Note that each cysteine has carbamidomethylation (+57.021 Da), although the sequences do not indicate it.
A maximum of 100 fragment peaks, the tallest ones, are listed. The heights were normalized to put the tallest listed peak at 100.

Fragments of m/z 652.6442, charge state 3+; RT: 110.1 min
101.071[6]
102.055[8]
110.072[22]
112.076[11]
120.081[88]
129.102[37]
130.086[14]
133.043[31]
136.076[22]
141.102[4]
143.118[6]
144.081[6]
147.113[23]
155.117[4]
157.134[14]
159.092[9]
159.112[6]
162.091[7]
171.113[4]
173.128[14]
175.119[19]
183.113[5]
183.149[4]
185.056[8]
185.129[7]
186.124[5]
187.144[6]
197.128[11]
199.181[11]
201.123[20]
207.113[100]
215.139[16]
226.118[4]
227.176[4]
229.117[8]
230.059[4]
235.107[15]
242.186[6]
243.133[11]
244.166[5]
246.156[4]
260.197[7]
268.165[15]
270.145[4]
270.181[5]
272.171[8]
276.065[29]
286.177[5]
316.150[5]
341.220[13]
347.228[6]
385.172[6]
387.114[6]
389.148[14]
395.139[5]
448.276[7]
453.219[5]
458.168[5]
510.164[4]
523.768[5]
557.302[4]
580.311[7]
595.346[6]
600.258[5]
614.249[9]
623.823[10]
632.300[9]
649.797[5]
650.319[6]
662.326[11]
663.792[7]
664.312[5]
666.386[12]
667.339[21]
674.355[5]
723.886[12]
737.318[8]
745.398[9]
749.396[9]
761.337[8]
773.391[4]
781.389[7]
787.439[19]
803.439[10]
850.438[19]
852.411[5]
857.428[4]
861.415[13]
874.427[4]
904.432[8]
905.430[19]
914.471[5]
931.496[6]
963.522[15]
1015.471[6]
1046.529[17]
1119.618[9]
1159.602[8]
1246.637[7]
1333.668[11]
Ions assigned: 101.071 immonium Q, 110.072 immonium H, 120.081 immonium F, 129.102 y1-H2O, 130.086 y1-NH3, 133.043 immonium C(cam), 147.113 y1, 173.128 int(LS-CO), 183.113 int(LS-H2O), 201.123 int(LS), 207.113 a2, 229.117 int(DL), 235.107 b2, 242.186 y2-H2O, 260.197 y2, 276.065 int(CD), 316.150 int(DLS), 347.228 y3, 389.148 int(CDL), 395.139 b3, 448.276 y4, 510.164 b4, 523.768 y9²⁺, 580.311 y10²⁺, 595.346 y5, 623.823 y11²⁺, 666.386 y6, 667.339 y12²⁺, 723.886 y13²⁺, 781.389 y14²⁺, 803.439 y7, 852.411 y15-H2O²⁺, 861.415 y15²⁺, 914.471 y8-NH3, 931.496 y8, 1046.529 y9, 1159.602 y10, 1246.637 y11, 1333.668 y12
Proposed sequence: SFCDLSSIDQHAFTSLK (very strong, 99%)
Modifications: only the fixed ones; Theoretical neutral mass: 1954.9095 Da; Precursor error: +0.7 ppm; Explained intensity: 56%; Taxon: Mus musculus; Measured neutral mass: 1954.911 Da; Specificity: one end was not made by the enzyme; Residues whose order the peaks leave open: S1-F2

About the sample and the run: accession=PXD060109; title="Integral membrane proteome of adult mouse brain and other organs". The sample was sourced from Mus musculus. Recorded for this sample: genotype: wild type; material: spleen; extract: integral membrane fraction (carbonate-extracted); time: adult. Proteins were digested with trypsin.